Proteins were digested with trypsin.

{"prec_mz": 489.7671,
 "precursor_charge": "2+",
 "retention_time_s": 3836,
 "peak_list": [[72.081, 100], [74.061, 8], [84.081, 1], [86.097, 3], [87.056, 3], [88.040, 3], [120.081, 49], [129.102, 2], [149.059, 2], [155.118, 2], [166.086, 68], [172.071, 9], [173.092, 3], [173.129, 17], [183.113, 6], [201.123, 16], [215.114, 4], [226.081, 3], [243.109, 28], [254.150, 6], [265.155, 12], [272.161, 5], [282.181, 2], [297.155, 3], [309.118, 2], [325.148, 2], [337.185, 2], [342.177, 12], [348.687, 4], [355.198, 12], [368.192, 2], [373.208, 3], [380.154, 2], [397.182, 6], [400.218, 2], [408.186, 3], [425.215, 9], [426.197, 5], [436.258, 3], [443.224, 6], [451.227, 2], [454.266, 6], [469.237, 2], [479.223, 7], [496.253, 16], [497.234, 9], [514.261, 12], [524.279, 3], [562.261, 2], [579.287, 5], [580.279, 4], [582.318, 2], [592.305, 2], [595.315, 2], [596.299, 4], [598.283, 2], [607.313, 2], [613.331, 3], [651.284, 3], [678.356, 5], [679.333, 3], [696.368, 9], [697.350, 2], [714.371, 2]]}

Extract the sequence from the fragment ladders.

Neutral mass 977.520 Da (precursor m/z 489.7671, 2+).

From a start of one proton (1.007), the b ions read from the N-terminal end:
b2 172.071: +171.064 = perhaps G + N (order unknown)
b3 243.109: +71.038 = A
b4 342.177: +99.068 = V
b5 443.224: +101.047 = T
b6 514.261: +71.037 = A
b7 613.331: +99.070 = V
b8 714.371: +101.040 = T
From: last b ion; to: whole peptide (MH+ - H2O); difference: 246.15 = perhaps F + V (order unknown)

Result: [171.064 Da]AVTAVT[246.15 Da], incomplete where a mass is shown.

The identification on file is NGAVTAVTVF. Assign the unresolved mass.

171.064: NG, 171.064 by calculation
246.15: VF, 246.137 by calculation
Its calculated mass is 977.518 Da, and the precursor gives 977.520.

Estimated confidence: confident
Marked peaks: 166.09 -> y1; 265.16 -> y2; 172.07 -> b2; 243.11 -> b3; 342.18 -> b4; 443.22 -> b5; 514.26 -> b6; 613.33 -> b7; 714.37 -> b8; 226.08 -> b3-NH3; 325.15 -> b4-NH3; 425.22 -> b5-H2O; 426.20 -> b5-NH3; 496.25 -> b6-H2O; 497.23 -> b6-NH3; 595.32 -> b7-H2O; 596.30 -> b7-NH3; 696.37 -> b8-H2O; 697.35 -> b8-NH3; 87.06 -> a1; 215.11 -> a3; 173.09 -> internal TA; 173.13 -> internal VT-CO; 183.11 -> internal VT-H2O; 201.12 -> internal VT; 254.15 -> internal AVT-H2O; 272.16 -> internal AVT; 373.21 -> internal TAVT; 72.08 -> immonium V; 74.06 -> immonium T; 120.08 -> immonium F